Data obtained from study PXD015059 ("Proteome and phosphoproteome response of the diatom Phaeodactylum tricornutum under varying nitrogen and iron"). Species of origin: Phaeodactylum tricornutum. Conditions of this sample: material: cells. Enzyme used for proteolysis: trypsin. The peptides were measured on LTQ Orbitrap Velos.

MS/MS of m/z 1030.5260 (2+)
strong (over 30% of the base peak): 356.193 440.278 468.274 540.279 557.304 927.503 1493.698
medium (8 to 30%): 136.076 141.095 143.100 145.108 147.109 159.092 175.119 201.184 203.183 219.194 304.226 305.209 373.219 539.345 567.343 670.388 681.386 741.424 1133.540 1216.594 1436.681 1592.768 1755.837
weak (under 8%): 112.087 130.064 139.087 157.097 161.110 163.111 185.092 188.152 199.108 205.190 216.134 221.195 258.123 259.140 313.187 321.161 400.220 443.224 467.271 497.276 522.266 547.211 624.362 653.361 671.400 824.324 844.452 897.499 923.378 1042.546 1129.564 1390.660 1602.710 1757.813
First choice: [iTRAQ8plex]-YVGGYSSDWALPSPTR
Chance of being right: 99%
Modifications: an iTRAQ 8-plex tag on the N-terminus | Elemental formula: C87[13C]7H138N23[15N]O28 | Mass error: +2.8 ppm | Matched intensity: 71% | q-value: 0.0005 | Organism: Phaeodactylum tricornutum | Residues the ladder does not order: S7-D8, P12-S13, P14-T15
Ion assignments: 112.087 [immonium R-NH3], 136.076 [immonium Y], 157.097 [internal VG], 159.092 [immonium W], 175.119 [y1], 185.092 [internal PS], 199.108 [internal PT], 258.123 [internal WA], 259.140 [y2-NH3], 356.193 [y3-NH3], 373.219 [y3], 440.278 [a1], 443.224 [y4-NH3], 468.274 [b1], 539.345 [a2], 540.279 [y5-NH3], 557.304 [y5], 567.343 [b2], 624.362 [b3], 653.361 [y6-NH3], 670.388 [y6], 681.386 [b4], 741.424 [y7], 844.452 [b5], 927.503 [y8], 1129.564 [y10], 1133.540 [b8], 1216.594 [y11], 1390.660 [b10], 1436.681 [y13], 1493.698 [y14], 1592.768 [y15]